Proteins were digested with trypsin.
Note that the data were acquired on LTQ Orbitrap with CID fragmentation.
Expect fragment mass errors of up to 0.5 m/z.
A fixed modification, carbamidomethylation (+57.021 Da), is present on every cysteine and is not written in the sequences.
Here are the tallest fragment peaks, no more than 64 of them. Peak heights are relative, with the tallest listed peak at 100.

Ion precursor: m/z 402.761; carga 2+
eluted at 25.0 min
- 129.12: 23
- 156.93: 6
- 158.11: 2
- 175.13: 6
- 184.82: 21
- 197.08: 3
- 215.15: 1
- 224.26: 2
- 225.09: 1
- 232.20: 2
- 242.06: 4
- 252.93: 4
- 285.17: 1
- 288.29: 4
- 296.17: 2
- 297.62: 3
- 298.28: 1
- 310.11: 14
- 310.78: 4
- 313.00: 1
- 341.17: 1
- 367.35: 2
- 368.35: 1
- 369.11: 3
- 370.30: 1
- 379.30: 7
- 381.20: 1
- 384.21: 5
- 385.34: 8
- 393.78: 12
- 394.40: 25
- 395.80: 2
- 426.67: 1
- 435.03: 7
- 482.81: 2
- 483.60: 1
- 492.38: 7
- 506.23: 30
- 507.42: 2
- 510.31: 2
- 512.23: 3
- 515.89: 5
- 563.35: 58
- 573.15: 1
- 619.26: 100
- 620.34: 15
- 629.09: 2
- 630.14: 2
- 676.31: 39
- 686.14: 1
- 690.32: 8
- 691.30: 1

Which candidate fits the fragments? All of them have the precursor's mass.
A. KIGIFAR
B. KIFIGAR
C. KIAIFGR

KIAIFGR, candidate C.

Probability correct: 99%
Interpreted peaks: 563.35 [y5] | 676.31 [y6] | 393.78 [parent-H2O++] | 492.38 [y4] | 379.30 [y3] | 175.13 [y1] | 242.06 [b2] | 224.26 [b2-H2O]